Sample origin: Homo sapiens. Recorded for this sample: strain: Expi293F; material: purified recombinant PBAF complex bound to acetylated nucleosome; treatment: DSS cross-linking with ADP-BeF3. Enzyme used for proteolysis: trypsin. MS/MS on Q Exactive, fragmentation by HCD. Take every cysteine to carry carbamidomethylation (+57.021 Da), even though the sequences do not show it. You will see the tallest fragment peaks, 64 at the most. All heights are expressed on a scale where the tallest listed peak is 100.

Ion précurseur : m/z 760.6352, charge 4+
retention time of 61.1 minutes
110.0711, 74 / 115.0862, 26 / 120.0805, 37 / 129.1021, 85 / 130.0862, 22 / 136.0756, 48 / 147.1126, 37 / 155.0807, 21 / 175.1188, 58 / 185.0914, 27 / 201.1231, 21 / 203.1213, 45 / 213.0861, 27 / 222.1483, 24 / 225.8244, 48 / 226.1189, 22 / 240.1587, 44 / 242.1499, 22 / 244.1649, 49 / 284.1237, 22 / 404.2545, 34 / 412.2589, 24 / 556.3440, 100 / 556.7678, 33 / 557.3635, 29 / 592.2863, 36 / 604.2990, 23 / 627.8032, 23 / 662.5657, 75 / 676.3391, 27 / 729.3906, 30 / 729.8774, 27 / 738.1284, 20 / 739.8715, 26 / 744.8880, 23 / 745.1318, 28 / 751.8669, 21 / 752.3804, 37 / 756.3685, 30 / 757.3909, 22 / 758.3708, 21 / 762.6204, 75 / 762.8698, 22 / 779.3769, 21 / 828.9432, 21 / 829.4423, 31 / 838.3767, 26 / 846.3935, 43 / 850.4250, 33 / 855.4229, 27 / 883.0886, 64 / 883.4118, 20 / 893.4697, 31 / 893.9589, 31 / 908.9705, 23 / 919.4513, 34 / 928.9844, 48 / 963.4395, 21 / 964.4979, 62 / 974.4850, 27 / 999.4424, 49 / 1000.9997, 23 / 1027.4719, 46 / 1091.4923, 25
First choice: VDRQPSGDSGLAAETSAISQDLEGVPPSKK - low, 60% or anything else - low, 40%
What each peak is:
110.0711, 74 <n/a> / 115.0862, 26 <n/a> / 120.0805, 37 <n/a> / 129.1021, 85 <y1-H2O> / 130.0862, 22 <y1-NH3> / 136.0756, 48 <n/a> / 147.1126, 37 <y1> / 155.0807, 21 <n/a> / 175.1188, 58 <n/a> / 185.0914, 27 <n/a> / 201.1231, 21 <n/a> / 203.1213, 45 <n/a> / 213.0861, 27 <n/a> / 222.1483, 24 <n/a> / 225.8244, 48 <n/a> / 226.1189, 22 <n/a> / 240.1587, 44 <n/a> / 242.1499, 22 <internal GLA> / 244.1649, 49 <n/a> / 284.1237, 22 <n/a> / 404.2545, 34 <n/a> / 412.2589, 24 <n/a> / 556.3440, 100 <y5> / 556.7678, 33 <b11²⁺> / 557.3635, 29 <n/a> / 592.2863, 36 <b12²⁺> / 604.2990, 23 <n/a> / 627.8032, 23 <b13²⁺> / 662.5657, 75 <n/a> / 676.3391, 27 <n/a> / 729.3906, 30 <n/a> / 729.8774, 27 <n/a> / 738.1284, 20 <n/a> / 739.8715, 26 <n/a> / 744.8880, 23 <n/a> / 745.1318, 28 <n/a> / 751.8669, 21 <n/a> / 752.3804, 37 <n/a> / 756.3685, 30 <precursor-NH3⁴⁺> / 757.3909, 22 <n/a> / 758.3708, 21 <n/a> / 762.6204, 75 <n/a> / 762.8698, 22 <n/a> / 779.3769, 21 <n/a> / 828.9432, 21 <y16²⁺> / 829.4423, 31 <y16²⁺+i> / 838.3767, 26 <b8-NH3> / 846.3935, 43 <n/a> / 850.4250, 33 <n/a> / 855.4229, 27 <n/a> / 883.0886, 64 <n/a> / 883.4118, 20 <n/a> / 893.4697, 31 <y17²⁺> / 893.9589, 31 <n/a> / 908.9705, 23 <n/a> / 919.4513, 34 <n/a> / 928.9844, 48 <y18²⁺> / 963.4395, 21 <n/a> / 964.4979, 62 <y19²⁺> / 974.4850, 27 <n/a> / 999.4424, 49 <b10> / 1000.9997, 23 <n/a> / 1027.4719, 46 <n/a> / 1091.4923, 25 <n/a>